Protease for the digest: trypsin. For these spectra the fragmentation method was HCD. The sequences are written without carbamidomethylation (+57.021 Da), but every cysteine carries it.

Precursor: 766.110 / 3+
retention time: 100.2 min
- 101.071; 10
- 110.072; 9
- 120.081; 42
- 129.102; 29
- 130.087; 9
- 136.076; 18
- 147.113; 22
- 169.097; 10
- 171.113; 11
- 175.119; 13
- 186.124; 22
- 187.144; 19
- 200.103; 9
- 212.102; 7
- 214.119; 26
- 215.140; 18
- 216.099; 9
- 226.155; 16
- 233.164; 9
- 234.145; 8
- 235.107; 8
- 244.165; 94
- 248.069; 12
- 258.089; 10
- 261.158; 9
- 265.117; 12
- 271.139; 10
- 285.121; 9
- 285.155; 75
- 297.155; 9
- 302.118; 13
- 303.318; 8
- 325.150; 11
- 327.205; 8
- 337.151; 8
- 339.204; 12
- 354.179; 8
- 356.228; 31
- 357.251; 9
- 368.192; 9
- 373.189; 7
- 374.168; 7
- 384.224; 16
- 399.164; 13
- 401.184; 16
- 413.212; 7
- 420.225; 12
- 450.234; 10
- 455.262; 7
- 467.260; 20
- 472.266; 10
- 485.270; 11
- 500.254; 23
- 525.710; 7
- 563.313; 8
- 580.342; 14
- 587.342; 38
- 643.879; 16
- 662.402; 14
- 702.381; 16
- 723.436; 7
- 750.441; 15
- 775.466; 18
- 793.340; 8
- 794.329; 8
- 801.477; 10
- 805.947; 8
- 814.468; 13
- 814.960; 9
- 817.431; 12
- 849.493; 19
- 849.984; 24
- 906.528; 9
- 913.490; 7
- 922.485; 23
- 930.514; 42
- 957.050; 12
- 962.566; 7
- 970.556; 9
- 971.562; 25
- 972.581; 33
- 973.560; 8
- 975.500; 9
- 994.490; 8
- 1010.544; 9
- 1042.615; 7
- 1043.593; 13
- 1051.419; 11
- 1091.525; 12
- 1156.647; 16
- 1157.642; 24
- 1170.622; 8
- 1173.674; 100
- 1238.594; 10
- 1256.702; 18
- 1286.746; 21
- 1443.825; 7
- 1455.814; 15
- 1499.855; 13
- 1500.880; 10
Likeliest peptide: LGNVTIAQGGVLPNIHQNLLPK
Match probability: 0.99
Calculated monoisotopic mass: 2295.3063 Da | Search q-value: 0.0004
Fragment matches:
101.07  Imm-Q
110.07  Imm-H
129.10  y1-H2O+
130.09  y1-NH3+
147.11  y1+
171.11  b2+
214.12  GGV internal
226.16  y2-H2O+
244.17  y2+
271.14  GNV internal
285.16  b3+
327.21  GGVL internal
356.23  a4+
357.25  y3+
384.22  b4+
467.26  b5-H2O+
485.27  b5+
580.34  b6-H2O+
587.34  y10++
643.88  y11++
750.44  y14++
805.95  y15-NH3++
814.47  y15++
849.49  y7+
849.98  y16++
906.53  y17++
957.05  y18++
962.57  y8+
1156.65  y10-NH3+
1173.67  y10+
1286.75  y11+
1499.86  y14+